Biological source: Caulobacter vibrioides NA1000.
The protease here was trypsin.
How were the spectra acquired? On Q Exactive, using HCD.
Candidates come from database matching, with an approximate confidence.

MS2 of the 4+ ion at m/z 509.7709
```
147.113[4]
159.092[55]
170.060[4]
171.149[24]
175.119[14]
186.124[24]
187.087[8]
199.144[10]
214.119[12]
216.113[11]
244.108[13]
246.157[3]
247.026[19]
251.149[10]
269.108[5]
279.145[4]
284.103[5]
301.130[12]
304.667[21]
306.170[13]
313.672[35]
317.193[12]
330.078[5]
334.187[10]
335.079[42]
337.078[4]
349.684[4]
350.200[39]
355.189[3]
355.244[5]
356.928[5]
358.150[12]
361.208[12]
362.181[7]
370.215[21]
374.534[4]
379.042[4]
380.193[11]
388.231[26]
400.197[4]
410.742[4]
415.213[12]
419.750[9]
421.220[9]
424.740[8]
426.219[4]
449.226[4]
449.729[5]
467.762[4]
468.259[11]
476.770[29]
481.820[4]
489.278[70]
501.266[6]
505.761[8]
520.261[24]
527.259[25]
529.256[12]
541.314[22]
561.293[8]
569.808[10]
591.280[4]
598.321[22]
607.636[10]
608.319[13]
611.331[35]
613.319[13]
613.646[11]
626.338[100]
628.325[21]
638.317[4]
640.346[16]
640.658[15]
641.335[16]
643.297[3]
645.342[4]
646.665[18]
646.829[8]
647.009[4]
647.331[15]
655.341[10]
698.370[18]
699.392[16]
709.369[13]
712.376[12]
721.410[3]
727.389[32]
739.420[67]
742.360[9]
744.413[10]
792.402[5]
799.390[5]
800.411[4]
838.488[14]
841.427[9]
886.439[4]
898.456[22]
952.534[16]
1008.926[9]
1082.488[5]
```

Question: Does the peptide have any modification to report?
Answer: No.

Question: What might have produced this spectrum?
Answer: VVREGWNGWNVLHTAAAR
Estimated probability: 99%

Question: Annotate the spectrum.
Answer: y(1) at 175.119 | y(2) at 246.157 | y(3) at 317.193 | y(4) at 388.231 | y(5) at 489.278 | y(6) at 626.338 | y(6)++ at 313.672 | y(7) at 739.420 | y(7)++ at 370.215 | y(8) at 838.488 | y(8)++ at 419.750 | y(9) at 952.534 | y(9)++ at 476.770 | y(10)++ at 569.808 | y(11)++ at 598.321 | y(12)++ at 655.341 | y(16)+++ at 613.319 | b(2) at 199.144 | b(3) at 355.244 | b(5) at 541.314 | b(6) at 727.389 | b(7) at 841.427 | b(7)++ at 421.220 | b(8) at 898.456 | b(8)++ at 449.729 | y(6)-H2O++ at 304.667 | y(7)-H2O at 721.410 | y(7)-H2O++ at 361.208 | y(8)-H2O++ at 410.742 | y(9)-H2O++ at 467.762 | y(9)-NH3++ at 468.259 | y(10)-NH3++ at 561.293 | y(12)-NH3++ at 646.829 | b(6)-H2O++ at 355.189 | b(10)-NH3++ at 591.280 | a(2) at 171.149 | a(6) at 699.392 | int NV-CO at 186.124 | int NV at 214.119 | int GW-CO at 216.113 | int GW at 244.108 | int LH at 251.149 | int WN at 301.130 | int GWN at 358.150 | int WNV at 400.197 | int REGW at 529.256 | Imm-W at 159.092

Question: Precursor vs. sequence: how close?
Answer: The deviation from the calculated m/z of 509.7698 is +2.2 ppm.

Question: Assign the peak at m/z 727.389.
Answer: The ion observed at m/z 727.389 is b(6). It represents the first 6 residues (VVREGW), charge 1+.

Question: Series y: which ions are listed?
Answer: y1, y2, y3, y4, y5, y6, y7, y8, y9, y10, y11, y12 and y16.